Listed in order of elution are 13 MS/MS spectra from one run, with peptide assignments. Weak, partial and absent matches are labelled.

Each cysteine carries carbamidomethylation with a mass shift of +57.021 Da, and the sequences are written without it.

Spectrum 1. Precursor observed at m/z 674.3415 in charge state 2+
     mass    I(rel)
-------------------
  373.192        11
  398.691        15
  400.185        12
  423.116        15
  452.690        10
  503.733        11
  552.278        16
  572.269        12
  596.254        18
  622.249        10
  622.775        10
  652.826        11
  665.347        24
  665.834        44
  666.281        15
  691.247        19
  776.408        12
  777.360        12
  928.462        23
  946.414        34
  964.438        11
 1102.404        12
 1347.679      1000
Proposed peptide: KGAADEATSDALAK
Conf.: tentative, 60%
What each peak is: 572.269 [b6], 665.347 [parent-18^2], 665.834 [parent-17^2], 776.408 [y8], 946.414 [b10], 1347.679 [parent]

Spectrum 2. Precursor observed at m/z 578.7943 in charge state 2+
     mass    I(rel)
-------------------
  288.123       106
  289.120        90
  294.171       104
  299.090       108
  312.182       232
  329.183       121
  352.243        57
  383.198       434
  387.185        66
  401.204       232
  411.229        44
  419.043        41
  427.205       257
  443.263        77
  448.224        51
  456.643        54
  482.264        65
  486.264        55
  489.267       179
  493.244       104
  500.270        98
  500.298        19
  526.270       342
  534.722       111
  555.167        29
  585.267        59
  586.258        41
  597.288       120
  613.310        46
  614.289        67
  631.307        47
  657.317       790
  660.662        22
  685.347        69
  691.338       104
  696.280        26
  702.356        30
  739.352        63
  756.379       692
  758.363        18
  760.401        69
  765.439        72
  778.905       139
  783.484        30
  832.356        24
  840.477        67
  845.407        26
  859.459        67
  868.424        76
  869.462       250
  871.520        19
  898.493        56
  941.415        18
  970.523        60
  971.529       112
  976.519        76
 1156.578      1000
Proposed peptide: DATLVMVDHR
Conf.: confident, 99%
Modified residues: none; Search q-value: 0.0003
What each peak is: 288.123 [b3], 312.182 [y2], 383.198 [b4-18], 401.204 [b4], 427.205 [y3], 482.264 [b5-18], 500.270 [b5], 526.270 [y4], 613.310 [b6-18], 631.307 [b6], 657.317 [y5], 739.352 [y6-17], 756.379 [y6], 845.407 [b8], 869.462 [y7], 970.523 [y8], 1156.578 [parent]

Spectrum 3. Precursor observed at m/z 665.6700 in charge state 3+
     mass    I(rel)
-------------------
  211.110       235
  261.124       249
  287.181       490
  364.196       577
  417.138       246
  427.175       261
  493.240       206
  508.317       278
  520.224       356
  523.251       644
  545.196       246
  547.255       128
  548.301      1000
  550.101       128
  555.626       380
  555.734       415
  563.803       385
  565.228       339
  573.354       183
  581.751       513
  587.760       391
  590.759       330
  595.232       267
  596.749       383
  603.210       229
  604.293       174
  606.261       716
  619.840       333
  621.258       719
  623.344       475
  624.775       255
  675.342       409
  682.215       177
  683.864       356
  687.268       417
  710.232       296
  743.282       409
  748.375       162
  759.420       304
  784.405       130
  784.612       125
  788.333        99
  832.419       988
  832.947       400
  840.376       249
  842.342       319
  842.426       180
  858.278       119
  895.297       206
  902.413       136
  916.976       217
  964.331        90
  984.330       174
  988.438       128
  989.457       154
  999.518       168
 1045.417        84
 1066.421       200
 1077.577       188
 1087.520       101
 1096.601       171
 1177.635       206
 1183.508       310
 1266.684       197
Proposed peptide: YPAPAEEAAPPAAADLRER
Conf.: fairly confident, 90%
Modified residues: none; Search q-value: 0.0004
What each peak is: 261.124 [b2], 287.181 [y4^2], 523.251 [internal PPAAAD], 548.301 [y10^2], 573.354 [y4], 675.342 [y13-17^2], 683.864 [y13^2], 748.375 [y14^2], 759.420 [y6], 832.419 [y16^2], 902.413 [b18-17^2], 1077.577 [y10-18]

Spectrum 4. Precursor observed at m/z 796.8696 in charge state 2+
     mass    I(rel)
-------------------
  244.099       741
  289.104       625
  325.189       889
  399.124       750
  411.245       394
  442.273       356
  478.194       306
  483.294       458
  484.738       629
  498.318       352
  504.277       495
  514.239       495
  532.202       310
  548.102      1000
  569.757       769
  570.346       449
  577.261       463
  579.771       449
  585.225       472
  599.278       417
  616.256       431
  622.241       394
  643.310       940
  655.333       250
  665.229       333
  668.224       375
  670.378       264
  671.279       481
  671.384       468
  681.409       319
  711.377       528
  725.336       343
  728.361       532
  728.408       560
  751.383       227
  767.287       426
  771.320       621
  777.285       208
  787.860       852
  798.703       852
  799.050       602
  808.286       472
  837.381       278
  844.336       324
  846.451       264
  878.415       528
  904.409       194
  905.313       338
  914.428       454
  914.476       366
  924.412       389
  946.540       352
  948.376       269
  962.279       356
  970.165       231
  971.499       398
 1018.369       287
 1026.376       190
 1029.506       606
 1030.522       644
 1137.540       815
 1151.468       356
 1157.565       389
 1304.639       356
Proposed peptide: QCFQDWGTQPVAR
Conf.: confident, 99%
Modified residues: only the fixed ones; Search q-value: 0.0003
What each peak is: 442.273 [y4], 570.346 [y5], 671.384 [y6], 711.377 [y7-17], 728.408 [y7], 787.860 [parent-18^2], 905.313 [b7-17], 914.476 [y8], 1029.506 [y9], 1151.468 [b9], 1157.565 [y10], 1304.639 [y11]

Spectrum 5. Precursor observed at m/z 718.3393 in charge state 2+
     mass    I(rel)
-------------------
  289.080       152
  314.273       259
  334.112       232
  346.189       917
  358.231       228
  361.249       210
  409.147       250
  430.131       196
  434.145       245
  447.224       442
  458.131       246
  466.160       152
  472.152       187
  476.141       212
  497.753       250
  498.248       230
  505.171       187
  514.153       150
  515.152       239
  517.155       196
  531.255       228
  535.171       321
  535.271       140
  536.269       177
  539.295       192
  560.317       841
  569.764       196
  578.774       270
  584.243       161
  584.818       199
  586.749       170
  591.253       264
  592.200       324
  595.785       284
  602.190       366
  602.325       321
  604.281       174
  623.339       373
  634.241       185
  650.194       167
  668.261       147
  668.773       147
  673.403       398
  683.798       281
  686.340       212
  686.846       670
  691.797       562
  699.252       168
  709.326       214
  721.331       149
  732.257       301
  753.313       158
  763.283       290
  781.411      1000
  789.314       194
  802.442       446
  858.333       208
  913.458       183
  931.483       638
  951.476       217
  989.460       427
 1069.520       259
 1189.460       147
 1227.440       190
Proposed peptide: LDEM[Oxidation]EELLTGNR
Conf.: confident, 99%
Modified residues: oxidation on M4; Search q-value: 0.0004
What each peak is: 346.189 [y3], 447.224 [y4], 531.255 [y9-17^2], 535.171 [internal EM[Oxidation]EE], 560.317 [y5], 604.281 [y10^2], 634.241 [b5], 673.403 [y6], 686.340 [parent-64^2], 709.326 [parent-18^2], 763.283 [b6], 802.442 [y7], 913.458 [y8-18], 931.483 [y8], 989.460 [b8]

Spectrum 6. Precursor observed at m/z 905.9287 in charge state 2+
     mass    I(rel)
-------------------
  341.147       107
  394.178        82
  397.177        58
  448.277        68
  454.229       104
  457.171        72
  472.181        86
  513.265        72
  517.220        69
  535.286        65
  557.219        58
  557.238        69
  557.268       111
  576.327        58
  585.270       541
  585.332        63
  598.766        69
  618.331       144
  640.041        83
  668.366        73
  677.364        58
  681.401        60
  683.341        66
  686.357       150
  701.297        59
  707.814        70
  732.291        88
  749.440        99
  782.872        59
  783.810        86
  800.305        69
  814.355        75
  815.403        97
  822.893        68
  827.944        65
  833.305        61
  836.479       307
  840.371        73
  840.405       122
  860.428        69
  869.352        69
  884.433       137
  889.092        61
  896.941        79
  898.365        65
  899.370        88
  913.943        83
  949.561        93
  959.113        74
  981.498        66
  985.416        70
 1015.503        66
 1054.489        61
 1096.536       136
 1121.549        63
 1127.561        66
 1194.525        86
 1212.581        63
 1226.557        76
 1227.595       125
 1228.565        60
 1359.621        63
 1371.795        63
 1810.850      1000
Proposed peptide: MPENLPDAQEPLWDR
Conf.: fairly confident, 90%
Modified residues: none; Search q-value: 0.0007
What each peak is: 472.181 [b4], 585.270 [b5], 686.357 [y5], 782.872 [y13-18^2], 815.403 [y6], 840.405 [y14^2], 1226.557 [y10]

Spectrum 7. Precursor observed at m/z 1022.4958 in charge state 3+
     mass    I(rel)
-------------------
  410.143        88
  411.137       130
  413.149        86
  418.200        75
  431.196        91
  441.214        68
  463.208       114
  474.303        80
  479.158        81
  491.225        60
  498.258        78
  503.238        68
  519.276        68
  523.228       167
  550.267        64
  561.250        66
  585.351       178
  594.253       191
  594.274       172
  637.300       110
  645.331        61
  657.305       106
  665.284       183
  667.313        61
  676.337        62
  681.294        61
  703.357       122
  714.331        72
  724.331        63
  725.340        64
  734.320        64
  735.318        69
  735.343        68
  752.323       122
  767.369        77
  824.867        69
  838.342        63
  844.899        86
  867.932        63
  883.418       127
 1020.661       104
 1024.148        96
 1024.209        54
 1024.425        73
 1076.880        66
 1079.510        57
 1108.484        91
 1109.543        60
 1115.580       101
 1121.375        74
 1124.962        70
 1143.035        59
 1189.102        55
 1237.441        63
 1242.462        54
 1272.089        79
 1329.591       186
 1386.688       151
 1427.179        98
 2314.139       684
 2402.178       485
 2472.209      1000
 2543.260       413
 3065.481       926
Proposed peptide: MYDLAASPAEILAADGATPTKDNCDSVIR
Conf.: fairly confident, 90%
Modified residues: only the fixed ones; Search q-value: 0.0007
What each peak is: 410.143 [b3], 474.303 [y4], 523.228 [b4], 594.253 [b5], 637.300 [a6], 665.284 [b6], 724.331 [a7], 734.320 [b7-18], 752.323 [b7], 767.369 [y14^2], 824.867 [y15^2], 2314.139 [y22], 2472.209 [y24], 2543.260 [y25]

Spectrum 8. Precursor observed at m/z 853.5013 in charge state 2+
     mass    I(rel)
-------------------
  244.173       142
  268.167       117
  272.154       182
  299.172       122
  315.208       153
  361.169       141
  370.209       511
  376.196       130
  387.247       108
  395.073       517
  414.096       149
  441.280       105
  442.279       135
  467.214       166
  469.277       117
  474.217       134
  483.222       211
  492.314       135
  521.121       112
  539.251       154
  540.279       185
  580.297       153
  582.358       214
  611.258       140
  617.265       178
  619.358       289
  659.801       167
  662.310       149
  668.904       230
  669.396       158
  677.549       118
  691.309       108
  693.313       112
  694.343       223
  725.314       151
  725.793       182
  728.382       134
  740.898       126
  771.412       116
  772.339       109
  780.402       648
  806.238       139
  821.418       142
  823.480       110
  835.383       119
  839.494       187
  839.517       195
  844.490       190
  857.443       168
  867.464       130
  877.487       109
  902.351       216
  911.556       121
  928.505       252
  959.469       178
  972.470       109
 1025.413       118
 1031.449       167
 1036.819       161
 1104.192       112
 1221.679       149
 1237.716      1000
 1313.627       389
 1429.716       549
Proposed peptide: VAAGAVPVMAPALALAQR
Conf.: tentative, 60%
What each peak is: 268.167 [internal AVP], 299.172 [b4], 370.209 [b5], 441.280 [a6], 469.277 [b6], 619.358 [y12^2], 668.904 [y13^2], 839.517 [y8], 844.490 [parent-18^2], 867.464 [b10], 1237.716 [y12]

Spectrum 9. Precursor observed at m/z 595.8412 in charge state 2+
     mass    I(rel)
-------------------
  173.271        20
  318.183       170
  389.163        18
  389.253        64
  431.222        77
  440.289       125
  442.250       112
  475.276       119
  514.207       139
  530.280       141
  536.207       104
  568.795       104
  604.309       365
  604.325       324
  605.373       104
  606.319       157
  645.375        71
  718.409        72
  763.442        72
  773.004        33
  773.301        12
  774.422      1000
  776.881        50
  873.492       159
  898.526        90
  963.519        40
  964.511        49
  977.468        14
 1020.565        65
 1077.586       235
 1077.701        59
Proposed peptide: IGFVGLGAMGLR
Conf.: fairly confident, 90%
Modified residues: none; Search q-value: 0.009
What each peak is: 318.183 [b3], 530.280 [y5-17], 604.325 [y6], 774.422 [y8], 873.492 [y9], 1020.565 [y10], 1077.586 [y11]

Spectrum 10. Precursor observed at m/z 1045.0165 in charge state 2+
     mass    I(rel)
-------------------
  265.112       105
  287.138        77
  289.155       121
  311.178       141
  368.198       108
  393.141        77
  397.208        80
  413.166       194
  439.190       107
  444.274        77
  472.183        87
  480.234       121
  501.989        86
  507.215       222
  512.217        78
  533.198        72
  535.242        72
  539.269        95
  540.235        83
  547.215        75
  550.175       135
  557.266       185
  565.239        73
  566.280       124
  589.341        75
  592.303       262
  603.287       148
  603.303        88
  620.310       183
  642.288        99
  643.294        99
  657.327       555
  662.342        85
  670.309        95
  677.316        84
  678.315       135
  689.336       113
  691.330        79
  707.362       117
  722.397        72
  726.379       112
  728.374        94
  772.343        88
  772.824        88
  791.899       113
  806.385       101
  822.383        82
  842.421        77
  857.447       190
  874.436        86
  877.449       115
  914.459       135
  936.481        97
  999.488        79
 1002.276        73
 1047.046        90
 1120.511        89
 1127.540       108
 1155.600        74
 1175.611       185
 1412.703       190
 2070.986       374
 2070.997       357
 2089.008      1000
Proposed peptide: YGGQTLGPEELSSIFTDFK
Conf.: fairly confident, 90%
Modified residues: none; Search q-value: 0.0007
What each peak is: 397.208 [internal LGPE], 413.166 [internal GPEE], 507.215 [b5], 603.287 [b6-17], 620.310 [b6], 643.294 [internal PEELSS], 657.327 [y5], 677.316 [b7], 791.899 [y14^2], 842.421 [y15^2], 857.447 [y7], 1127.540 [b11-18], 1412.703 [y12], 2089.008 [parent]

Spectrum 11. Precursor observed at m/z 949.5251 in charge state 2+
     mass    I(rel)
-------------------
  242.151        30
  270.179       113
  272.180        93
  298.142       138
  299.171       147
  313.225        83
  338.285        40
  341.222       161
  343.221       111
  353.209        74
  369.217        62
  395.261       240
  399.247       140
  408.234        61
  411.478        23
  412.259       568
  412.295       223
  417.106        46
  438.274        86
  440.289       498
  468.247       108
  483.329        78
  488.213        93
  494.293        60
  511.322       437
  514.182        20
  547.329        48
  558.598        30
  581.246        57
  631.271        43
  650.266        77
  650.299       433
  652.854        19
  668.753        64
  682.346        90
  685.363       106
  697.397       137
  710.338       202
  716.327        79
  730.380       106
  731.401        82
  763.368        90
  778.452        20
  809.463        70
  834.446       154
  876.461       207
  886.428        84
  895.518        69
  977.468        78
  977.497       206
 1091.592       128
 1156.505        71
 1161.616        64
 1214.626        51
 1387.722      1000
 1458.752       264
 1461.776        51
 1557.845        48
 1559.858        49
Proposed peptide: VLQVAPEALTLLADSAMR
Conf.: fairly confident, 90%
Modified residues: none; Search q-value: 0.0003
What each peak is: 242.151 [internal LQ], 299.171 [internal QVA], 313.225 [a3], 341.222 [b3], 440.289 [b4], 483.329 [a5], 494.293 [b5-17], 511.322 [b5], 650.299 [y6], 685.363 [y13-18^2], 763.368 [y7], 834.446 [y16-18^2], 876.461 [y8], 977.497 [y9], 1161.616 [y11], 1387.722 [y13], 1458.752 [y14], 1557.845 [y15]

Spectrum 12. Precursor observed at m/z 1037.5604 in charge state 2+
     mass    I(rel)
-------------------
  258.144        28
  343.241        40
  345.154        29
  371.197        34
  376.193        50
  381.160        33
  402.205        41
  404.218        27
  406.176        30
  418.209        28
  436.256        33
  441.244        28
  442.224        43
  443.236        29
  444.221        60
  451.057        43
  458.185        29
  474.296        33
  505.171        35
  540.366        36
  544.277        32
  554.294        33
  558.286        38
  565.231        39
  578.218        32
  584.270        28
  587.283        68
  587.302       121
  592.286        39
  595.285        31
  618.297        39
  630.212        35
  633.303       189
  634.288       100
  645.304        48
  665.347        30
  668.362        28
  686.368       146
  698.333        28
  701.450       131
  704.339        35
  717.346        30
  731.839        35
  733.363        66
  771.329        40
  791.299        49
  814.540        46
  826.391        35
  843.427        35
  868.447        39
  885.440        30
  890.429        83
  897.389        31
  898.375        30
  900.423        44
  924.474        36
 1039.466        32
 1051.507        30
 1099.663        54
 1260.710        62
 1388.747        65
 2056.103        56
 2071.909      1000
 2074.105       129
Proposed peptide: VASLTDVECADVLTVLLAGK
Conf.: fairly confident, 90%
Modified residues: only the fixed ones; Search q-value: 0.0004
What each peak is: 258.144 [b3], 587.302 [b6], 668.362 [b7-18], 686.368 [b7], 701.450 [y7], 814.540 [y8], 843.427 [y16-18^2], 1099.663 [y11], 1388.747 [y13], 2074.105 [parent]

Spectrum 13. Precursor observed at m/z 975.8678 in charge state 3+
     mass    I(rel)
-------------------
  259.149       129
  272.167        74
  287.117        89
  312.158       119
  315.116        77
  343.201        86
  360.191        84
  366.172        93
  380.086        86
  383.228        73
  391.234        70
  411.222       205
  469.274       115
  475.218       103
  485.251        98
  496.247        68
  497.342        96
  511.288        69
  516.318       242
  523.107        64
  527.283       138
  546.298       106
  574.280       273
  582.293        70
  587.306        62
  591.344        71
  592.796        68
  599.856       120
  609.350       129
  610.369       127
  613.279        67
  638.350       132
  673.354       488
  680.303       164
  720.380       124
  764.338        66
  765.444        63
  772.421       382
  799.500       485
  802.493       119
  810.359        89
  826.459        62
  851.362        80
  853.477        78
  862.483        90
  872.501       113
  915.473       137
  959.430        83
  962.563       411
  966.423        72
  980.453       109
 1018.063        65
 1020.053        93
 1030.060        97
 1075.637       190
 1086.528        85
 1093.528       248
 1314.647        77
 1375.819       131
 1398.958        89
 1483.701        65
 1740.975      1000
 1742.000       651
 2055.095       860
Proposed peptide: VVPVDVYVPGCPPTAEGLLYGLLQLQK
Conf.: fairly confident, 90%
Modified residues: only the fixed ones; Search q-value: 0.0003
What each peak is: 360.191 [internal YVP], 411.222 [internal VPVD], 516.318 [y4], 591.344 [b6-18], 609.350 [b6], 673.354 [internal PVDVYV], 765.444 [y14-17^2], 772.421 [b7], 799.500 [y7], 853.477 [b8-18], 862.483 [y16-17^2], 962.563 [y8], 1075.637 [y9], 1740.975 [y16], 2055.095 [y19]

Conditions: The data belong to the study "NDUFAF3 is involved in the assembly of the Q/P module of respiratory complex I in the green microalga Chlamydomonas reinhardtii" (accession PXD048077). Sampled organism(s): Chlamydomonas reinhardtii. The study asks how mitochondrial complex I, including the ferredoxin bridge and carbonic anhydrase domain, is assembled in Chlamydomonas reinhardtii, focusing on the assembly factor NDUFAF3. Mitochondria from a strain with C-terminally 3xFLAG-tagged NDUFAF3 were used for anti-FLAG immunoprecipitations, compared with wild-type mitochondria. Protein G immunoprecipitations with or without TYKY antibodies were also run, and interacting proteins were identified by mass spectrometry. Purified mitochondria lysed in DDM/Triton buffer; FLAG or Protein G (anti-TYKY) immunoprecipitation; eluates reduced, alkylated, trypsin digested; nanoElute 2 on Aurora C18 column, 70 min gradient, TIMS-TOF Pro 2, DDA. Recorded for this sample: material: purified mitochondria; extract: immunoprecipitation eluate. Digest: trypsin. Data were collected on Q Exactive.